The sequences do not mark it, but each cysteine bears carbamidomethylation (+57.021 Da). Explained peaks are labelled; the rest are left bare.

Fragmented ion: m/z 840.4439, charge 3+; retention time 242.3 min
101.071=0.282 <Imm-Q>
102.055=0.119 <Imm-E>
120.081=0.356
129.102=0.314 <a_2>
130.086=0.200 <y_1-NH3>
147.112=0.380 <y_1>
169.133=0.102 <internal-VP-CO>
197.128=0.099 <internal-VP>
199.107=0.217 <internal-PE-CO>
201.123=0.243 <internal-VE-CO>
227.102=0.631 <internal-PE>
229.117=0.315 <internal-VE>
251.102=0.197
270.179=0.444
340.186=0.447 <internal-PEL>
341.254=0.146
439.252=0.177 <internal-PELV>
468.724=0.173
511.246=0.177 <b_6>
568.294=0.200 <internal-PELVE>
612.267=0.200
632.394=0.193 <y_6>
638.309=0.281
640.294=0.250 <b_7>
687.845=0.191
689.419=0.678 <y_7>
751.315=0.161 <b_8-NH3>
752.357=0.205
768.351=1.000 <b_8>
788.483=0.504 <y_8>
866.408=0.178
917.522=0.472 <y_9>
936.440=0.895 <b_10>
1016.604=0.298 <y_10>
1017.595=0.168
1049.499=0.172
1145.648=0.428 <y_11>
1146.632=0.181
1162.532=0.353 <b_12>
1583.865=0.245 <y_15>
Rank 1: GVPGEAEQPAPELVEVEVGSTALLK (secure)
Mods: none
Explained intensity: 76%
Bond coverage: 12 of 24
Measured neutral mass: 2518.310 Da

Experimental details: Sample: Homo sapiens. Tandem mass spectra were obtained by HCD.